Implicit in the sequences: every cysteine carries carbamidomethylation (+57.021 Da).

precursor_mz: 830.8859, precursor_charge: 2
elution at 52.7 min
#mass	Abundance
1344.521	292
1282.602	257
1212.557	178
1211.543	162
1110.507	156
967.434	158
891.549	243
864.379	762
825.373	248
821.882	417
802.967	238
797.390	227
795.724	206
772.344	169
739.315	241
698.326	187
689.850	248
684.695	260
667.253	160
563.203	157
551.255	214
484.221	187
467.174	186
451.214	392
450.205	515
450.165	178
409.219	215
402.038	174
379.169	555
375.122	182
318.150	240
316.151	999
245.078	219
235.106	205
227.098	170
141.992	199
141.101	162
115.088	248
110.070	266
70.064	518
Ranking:
1) [+27.9949]-VNHATFVPENDAYR: outside chance
Annotated peaks: 70.064 imm P; 110.070 imm H; 379.169 b3; 409.219 y3; 450.205 b4; 551.255 b5; 698.326 b6; 797.390 b7; 821.882 p-H2O++; 864.379 y7; 1110.507 y9; 1211.543 y10; 1212.557 y10 iso1; 1282.602 y11

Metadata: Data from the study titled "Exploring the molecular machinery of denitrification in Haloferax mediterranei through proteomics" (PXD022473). The material is from Haloferax mediterranei ATCC 33500. Experimental condition: strain: R-4 (ATCC 33500); material: membrane fraction (detergent micelles); genotype: wild type; treatment: anaerobic with 50 mM nitrate (denitrifying); time: 6 days anaerobic incubation; medium: 20% salt water with 0.5% yeast extract; extract: Triton X-100 solubilised membrane proteins; method: reversed-phase peptide LC, positive ESI QTOF, Auto MS/MS. Enzymatic digestion was performed using trypsin. Fragmentation was carried out by CID.